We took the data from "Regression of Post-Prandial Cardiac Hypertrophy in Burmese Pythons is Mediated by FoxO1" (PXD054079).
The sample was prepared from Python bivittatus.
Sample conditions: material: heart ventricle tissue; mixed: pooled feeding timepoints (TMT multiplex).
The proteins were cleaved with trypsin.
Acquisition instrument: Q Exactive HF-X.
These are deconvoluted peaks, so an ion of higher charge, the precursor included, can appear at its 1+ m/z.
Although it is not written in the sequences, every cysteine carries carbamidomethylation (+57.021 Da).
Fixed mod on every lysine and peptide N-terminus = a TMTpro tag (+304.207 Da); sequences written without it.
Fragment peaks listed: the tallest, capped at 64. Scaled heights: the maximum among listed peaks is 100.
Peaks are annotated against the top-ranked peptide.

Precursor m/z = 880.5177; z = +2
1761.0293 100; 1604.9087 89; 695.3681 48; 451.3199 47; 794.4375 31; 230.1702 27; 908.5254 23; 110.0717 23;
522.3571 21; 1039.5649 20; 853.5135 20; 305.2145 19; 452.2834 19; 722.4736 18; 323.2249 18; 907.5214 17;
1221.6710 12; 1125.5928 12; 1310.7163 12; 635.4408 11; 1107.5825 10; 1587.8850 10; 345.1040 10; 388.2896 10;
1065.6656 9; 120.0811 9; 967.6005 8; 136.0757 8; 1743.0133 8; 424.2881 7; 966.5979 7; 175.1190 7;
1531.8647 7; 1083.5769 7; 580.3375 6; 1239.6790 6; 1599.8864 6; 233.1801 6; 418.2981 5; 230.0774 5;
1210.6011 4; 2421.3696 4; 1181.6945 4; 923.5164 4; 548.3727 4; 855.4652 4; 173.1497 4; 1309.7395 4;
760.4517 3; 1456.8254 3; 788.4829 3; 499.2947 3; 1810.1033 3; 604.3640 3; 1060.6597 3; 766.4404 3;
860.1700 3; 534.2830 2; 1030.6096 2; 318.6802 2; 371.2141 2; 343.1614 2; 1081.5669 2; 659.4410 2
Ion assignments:
y1: 451.32
y2: 522.36
y3: 635.44
y4: 722.47
y5: 853.51
y6: 966.60
y7: 1065.67
b1: 452.28
b2: 580.34
b3: 695.37
b4: 794.44
b5: 907.52
b7: 1125.59
b7-H2O: 1107.58
a1: 424.29
a4: 766.44
internal-QDV: 343.16
imm(F): 120.08
whole tag: 305.21
y6 M+1: 967.60
First choice: FQDVLMSLAK 99%
Mods: only the fixed ones | Elemental formula: C68[13C]14H136N14[15N]4O21S | Calculated mass: 1759.0199 Da | Error: +0.5 ppm | Matched intensity: 40% | Protein match: Talin-2 isoform X1 (TLN2, A0A9F2NHH7) | Protein positions: 667-676 | Neutral mass: 1759.021 Da | Order taken from the database: none